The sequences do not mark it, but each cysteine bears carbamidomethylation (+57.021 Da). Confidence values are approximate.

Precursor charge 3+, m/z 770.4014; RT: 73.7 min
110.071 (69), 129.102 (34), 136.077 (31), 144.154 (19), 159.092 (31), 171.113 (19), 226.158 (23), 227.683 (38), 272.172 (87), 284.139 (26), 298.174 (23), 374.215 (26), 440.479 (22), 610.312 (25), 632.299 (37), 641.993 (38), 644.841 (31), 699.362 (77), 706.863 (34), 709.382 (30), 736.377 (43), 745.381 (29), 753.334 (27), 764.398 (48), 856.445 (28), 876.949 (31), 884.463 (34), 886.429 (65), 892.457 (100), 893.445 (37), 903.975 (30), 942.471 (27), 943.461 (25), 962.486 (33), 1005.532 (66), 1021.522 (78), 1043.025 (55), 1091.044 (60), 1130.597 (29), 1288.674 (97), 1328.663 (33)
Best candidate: KPSLLGGACHPWLFIEEAAGR (prob. 99%)
Elemental formula: C105H161N29O28S
Monoisotopic mass: 2308.1787 Da
Mass error: +1.6 ppm
Explained intensity: 52%
Taxon: Homo sapiens
Neutral mass: 2308.182 Da
Order not shown by the fragments: S3-L4, L5-C9, P11-W12, A18-R21
Peaks accounted for:
110.071 immonium H
159.092 immonium W
171.113 internal-LG
226.158 b2
284.139 internal-PW
298.174 internal-PSL
374.215 y4
632.299 y6
644.841 y11(2+)
709.382 b13(2+)
745.381 y7
764.398 prec-18(3+)
884.463 b9
892.457 y8
903.975 b16(2+)
942.471 y17(2+)
1005.532 y9
1021.522 b10
1091.044 y20(2+)
1288.674 y11

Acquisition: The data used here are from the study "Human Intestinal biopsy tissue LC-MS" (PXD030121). The sample was prepared from Homo sapiens. Sample details: material: colon biopsy tissue; clinical group: severe ulcerative colitis; treatment: none (no infliximab history). The proteins were cleaved with trypsin. Acquisition: HCD on Orbitrap Exploris 480.